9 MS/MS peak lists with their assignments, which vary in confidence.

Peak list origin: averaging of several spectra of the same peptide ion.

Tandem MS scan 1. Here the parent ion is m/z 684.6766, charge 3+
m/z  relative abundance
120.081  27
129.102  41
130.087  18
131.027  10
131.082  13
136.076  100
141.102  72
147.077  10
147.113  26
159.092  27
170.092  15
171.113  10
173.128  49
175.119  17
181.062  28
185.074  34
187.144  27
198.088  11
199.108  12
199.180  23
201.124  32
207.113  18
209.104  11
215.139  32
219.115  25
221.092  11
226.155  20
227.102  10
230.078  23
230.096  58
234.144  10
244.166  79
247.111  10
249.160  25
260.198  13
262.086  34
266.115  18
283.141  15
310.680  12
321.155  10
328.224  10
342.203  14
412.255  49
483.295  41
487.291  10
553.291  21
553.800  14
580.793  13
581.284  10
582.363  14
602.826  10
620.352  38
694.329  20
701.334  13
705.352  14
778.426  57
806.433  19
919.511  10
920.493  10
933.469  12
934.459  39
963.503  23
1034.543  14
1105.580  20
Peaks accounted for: y(1) at 147.11, y(2) at 244.17, y(4) at 412.26, y(5) at 483.30, y(6) at 620.35, y(6) 2+ at 310.68, y(7) at 806.43, y(8) at 919.51, y(9) at 1034.54, y(10) at 1105.58, y(10) 2+ at 553.29, y(11) 2+ at 602.83, b(6) at 701.33, y(1)-H2O at 129.10, y(1)-NH3 at 130.09, y(2)-H2O at 226.16, a(2) at 201.12, W immonium at 159.09, y(10) 2+ 13C at 553.80
Matches:
  DLRCVNM[Oxidation]VADLWHAPAPK [secure]
Chemical formula: C90H142N26O25S2

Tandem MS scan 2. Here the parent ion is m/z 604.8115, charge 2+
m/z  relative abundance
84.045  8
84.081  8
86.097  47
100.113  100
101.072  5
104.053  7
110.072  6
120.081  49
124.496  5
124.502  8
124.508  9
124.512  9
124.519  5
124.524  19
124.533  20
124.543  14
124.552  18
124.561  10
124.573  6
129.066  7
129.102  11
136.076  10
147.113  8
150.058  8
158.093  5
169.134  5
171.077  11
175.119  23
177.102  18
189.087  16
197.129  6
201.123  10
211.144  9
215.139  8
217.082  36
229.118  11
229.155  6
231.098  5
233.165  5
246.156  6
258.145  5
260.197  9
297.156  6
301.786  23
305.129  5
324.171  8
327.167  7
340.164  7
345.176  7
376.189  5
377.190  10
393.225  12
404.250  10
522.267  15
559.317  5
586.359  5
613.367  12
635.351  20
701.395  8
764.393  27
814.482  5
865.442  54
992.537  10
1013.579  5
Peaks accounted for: y(1) at 175.12, y(3) at 393.23, y(4) at 522.27, y(5) at 635.35, y(6) at 764.39, y(7) at 865.44, y(8) at 992.54, b(2) at 217.08, y(1)-NH3 at 158.09, a(2) at 189.09, E-H2O immonium at 84.05, L/I immonium at 86.10, F immonium at 120.08
Matches:
  TDI[Methyl]TELEAFR [secure]
Chemical formula: C53H85N13O19 | Protein match: Dihydrolipoyllysine-residue acetyltransferase component of pyruvate dehydrogenase complex (aceF, P06959)

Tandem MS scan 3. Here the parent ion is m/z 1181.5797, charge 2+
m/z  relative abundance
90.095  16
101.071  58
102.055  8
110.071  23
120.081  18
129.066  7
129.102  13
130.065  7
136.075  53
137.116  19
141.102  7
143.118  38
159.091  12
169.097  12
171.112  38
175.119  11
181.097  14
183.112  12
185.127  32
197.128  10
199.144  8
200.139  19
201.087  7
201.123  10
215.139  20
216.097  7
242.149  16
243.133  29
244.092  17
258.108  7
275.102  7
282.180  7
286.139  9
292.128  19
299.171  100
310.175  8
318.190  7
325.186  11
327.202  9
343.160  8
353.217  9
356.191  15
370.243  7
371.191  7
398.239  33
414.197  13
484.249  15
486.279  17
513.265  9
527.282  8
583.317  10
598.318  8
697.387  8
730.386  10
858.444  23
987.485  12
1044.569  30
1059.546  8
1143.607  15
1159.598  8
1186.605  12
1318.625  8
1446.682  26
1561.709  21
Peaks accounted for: y(1) at 175.12, b(2) at 171.11, b(3) at 299.17, b(4) at 398.24, b(7) at 697.39, a(2) at 143.12, a(4) at 370.24, internal-N[Deamidated]GA at 244.09, internal-EGA at 258.11, internal-IN[Deamidated]G at 286.14, internal-QVV at 327.20, Q immonium at 101.07, E immonium at 102.06, F immonium at 120.08
Matches:
  GIQVVEAIN[Deamidated]GATTEEGAFVQGN[Deamidated]R [outside chance]
  GIQVVEAIN[Deamidated]GATTEEGAFVQ[Deamidated]GNR [outside chance]

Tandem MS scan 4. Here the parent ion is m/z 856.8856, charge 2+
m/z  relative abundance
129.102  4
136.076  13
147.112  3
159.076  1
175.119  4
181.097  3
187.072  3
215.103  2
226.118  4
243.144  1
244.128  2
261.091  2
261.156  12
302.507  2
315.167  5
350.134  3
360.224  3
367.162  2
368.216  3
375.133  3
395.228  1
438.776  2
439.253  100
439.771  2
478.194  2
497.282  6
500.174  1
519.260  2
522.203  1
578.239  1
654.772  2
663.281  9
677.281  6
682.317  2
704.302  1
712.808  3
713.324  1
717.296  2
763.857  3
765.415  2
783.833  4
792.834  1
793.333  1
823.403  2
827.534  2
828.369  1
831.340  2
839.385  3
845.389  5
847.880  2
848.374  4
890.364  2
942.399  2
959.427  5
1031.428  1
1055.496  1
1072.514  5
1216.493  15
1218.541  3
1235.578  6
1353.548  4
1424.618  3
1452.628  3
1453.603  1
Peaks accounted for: y(1) at 147.11, y(2) at 261.16, y(3) at 360.22, y(4) at 497.28, y(7) at 845.39, y(8) at 959.43, y(9) at 1072.51, y(10) at 1235.58, y(11) 2+ at 682.32, y(12) 2+ at 763.86, y(13) 2+ at 828.37, b(2) at 187.07, b(3) at 350.13, b(4) at 478.19, b(10) at 1216.49, b(11) at 1353.55, b(11) 2+ at 677.28, b(12) at 1452.63, b(13) 2+ at 783.83, y(1)-H2O at 129.10, y(2)-H2O at 243.14, y(2)-NH3 at 244.13, y(8)-NH3 at 942.40, y(9)-NH3 at 1055.50, y(10)-NH3 at 1218.54, a(2) at 159.08, a(12) at 1424.62, prec-H2O 2+ at 847.88, prec-NH3 2+ at 848.37, internal-QYLN at 519.26, Y immonium at 136.08
Matches:
  GEYQYLNPNDHVNK and a sodium ion in place of a proton (+21.982 Da), position not fixed by the fragments [secure]
Protein match: Aspartate ammonia-lyase (aspA, P0AC38)

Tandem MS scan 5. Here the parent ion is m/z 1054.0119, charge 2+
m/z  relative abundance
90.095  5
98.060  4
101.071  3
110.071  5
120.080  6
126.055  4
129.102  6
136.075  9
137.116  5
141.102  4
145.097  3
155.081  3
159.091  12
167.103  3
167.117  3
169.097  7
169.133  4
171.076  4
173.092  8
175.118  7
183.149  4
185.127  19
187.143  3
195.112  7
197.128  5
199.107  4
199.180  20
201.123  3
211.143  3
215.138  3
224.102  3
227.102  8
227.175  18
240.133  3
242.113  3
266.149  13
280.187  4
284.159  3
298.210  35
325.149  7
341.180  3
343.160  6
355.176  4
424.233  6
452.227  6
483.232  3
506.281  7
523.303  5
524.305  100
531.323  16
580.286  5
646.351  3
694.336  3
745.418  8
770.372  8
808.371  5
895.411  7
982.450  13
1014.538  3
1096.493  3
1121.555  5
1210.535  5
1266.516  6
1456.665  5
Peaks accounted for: b(2) at 227.18, a(2) at 199.18, Q immonium at 101.07, W immonium at 159.09
Matches:
  LLVPPAWQN[Deamidated]NPDMDPELR[Deamidated] [outside chance]
  LLVPPAWQ[Deamidated]N[Deamidated]NPDMDPELR [outside chance]
  LLVPPAWQN[Deamidated]N[Deamidated]PDMDPELR [outside chance]
  LLVPPAWQ[Deamidated]NNPDMDPELR[Deamidated] [outside chance]

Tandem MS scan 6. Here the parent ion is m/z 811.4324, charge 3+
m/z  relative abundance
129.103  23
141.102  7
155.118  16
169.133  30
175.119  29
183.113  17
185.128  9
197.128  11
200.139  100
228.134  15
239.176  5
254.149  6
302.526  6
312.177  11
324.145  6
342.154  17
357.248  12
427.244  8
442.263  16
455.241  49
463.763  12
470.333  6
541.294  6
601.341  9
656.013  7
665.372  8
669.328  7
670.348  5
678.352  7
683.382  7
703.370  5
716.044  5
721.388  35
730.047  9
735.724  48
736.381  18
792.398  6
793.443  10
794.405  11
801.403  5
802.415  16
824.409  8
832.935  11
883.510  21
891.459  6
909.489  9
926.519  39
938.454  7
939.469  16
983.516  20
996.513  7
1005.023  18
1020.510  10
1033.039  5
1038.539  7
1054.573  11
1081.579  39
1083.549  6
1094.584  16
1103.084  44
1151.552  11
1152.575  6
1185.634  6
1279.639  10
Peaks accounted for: y(1) at 175.12, y(6) at 601.34, y(9) at 883.51, y(9) 2+ at 442.26, y(19) 2+ at 1005.02, y(20) 3+ at 703.37, y(21) 2+ at 1103.08, y(21) 3+ at 735.72, b(2) at 228.13, y(19)-NH3 2+ at 996.51, b(8)-NH3 at 794.41, a(2) at 200.14, internal-PVG at 254.15
Matches:
  NIPVGST[Carbamyl]VHNVEMKPGKGGQLAR [probable]
Chemical formula: C103H174N34O32S | Protein match: Large ribosomal subunit protein uL2 (rplB, P60422)

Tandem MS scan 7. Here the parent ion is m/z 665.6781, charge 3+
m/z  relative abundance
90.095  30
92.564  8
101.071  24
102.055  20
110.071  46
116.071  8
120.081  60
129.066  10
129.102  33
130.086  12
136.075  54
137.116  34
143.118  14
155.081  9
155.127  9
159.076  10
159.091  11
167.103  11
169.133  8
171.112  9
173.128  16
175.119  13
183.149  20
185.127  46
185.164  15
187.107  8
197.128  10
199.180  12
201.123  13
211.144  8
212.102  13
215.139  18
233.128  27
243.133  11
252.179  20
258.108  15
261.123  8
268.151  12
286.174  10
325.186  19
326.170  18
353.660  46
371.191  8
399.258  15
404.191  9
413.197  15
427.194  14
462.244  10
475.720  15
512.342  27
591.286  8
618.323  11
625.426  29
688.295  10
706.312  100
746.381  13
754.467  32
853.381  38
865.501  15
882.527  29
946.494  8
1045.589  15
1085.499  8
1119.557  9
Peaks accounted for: y(1) at 185.13, y(2) at 286.17, y(3) at 399.26, y(4) at 512.34, y(5) at 625.43, y(6) at 754.47, y(7) at 882.53, y(8) at 1045.59, b(2) at 159.08, b(3) at 325.19, b(4) at 462.24, b(5) at 591.29, b(6) at 706.31, b(6) 2+ at 353.66, b(7) at 853.38, b(7) 2+ at 427.19, b(8) 2+ at 475.72, y(7)-NH3 at 865.50, internal-LT-H2O at 197.13, internal-LT at 215.14, internal-PY-CO at 233.13, internal-EI at 243.13, internal-QE at 258.11, internal-PY at 261.12, internal-QEI at 371.19, Q immonium at 101.07, E immonium at 102.06, H immonium at 110.07, F immonium at 120.08, Y immonium at 136.08
Matches:
  ASR[Label:13C(6)15N(4)]HEDFPYQEILLTR[Label:13C(6)15N(4)] [secure]
Chemical formula: C76[13C]12H135N17[15N]8O27 | Protein match: Transcriptional repressor MprA (mprA, P0ACR9)

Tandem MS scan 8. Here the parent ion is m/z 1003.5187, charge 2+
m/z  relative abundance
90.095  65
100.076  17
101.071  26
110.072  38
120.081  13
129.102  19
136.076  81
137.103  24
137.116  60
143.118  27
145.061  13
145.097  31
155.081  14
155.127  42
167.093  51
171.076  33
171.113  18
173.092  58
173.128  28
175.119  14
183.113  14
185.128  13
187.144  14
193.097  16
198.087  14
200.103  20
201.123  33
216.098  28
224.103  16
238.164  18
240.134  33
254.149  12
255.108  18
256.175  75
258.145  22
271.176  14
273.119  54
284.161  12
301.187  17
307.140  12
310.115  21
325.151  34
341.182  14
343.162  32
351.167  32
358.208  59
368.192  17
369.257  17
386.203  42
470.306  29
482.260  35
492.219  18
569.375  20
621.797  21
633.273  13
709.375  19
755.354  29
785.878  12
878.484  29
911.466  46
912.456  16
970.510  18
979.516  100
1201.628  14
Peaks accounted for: b(2) at 201.12, b(3) at 258.15, b(5) at 386.20, y(1)-H2O at 129.10, b(2)-H2O at 183.11, b(3)-H2O at 240.13, b(5)-H2O at 368.19, a(2) at 173.13, a(5) at 358.21, Q immonium at 101.07, H immonium at 110.07
Matches:
  ISGAGIQESH[Carbamidomethyl]VH[Carbamidomethyl]DVTITK [outside chance]
  ISGAGIQESH[Carbamidomethyl]VHD[Carbamidomethyl]VTITK [outside chance]
  ISGAGIQE[Carbamidomethyl]SH[Carbamidomethyl]VHDVTITK [outside chance]
  ISGAGIQE[Carbamidomethyl]SHVH[Carbamidomethyl]DVTITK [outside chance]

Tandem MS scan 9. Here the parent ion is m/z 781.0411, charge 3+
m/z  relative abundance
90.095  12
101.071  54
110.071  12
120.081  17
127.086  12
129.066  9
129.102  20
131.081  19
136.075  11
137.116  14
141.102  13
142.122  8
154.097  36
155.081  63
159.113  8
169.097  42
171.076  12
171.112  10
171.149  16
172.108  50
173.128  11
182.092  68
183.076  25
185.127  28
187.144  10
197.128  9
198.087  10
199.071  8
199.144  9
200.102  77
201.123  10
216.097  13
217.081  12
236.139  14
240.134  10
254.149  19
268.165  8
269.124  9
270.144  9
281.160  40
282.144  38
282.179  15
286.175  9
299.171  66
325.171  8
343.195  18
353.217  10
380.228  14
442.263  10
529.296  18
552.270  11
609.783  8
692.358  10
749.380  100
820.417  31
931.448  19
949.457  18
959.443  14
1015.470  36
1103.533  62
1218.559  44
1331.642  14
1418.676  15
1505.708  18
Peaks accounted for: b(2) at 200.10, b(3) at 299.17, y(4)-H2O 2+ at 236.14, b(2)-H2O at 182.09, b(2)-NH3 at 183.08, b(3)-H2O at 281.16, b(3)-NH3 at 282.14, b(4)-H2O at 380.23, a(1) at 101.07, a(2) at 172.11, internal-VVS-H2O at 268.17, internal-VVS at 286.18, Y immonium at 136.08
Matches:
  QAVVSAQSSLDAM[Carbamidomethyl]EAGYSVGTR[Carbamidomethyl] [uncertain]

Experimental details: Sample: Escherichia coli. For these spectra the fragmentation method was HCD.